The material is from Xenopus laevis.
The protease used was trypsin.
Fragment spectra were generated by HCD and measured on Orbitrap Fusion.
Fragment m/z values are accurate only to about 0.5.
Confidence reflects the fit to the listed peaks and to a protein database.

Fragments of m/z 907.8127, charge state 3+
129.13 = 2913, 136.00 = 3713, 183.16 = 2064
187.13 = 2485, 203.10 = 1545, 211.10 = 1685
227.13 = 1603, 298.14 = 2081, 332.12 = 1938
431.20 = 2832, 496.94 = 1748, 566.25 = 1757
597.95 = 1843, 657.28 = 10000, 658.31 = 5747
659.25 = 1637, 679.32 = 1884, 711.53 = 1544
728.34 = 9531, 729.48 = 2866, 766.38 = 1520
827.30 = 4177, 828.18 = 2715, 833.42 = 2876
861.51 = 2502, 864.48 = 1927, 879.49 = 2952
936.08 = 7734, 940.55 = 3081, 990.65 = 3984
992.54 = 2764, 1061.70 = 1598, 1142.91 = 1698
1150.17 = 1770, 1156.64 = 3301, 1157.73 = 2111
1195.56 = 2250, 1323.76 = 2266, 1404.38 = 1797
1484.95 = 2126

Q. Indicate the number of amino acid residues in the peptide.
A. 25 residues.

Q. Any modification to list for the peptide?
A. No reportable modification.

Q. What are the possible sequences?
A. HTVEVLSLLSDEVETELVAPGENLK, 99%

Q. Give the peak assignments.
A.
mz,ion
129.13,y_1-H2O
211.10,a_2
496.94,b_9²⁺
566.25,b_5
597.95,b_11²⁺
657.28,y_6
679.32,b_6
728.34,y_7
729.48,y_7 M+1
766.38,b_7
827.30,y_8 or b_15²⁺
861.51,b_8-H2O
879.49,b_8
940.55,y_9
992.54,b_9
1323.76,b_12

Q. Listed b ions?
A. b5, b6, b7, b8, b9, b11 and b12.

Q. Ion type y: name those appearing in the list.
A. y6, y7 and y9.

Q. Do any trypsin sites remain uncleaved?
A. None.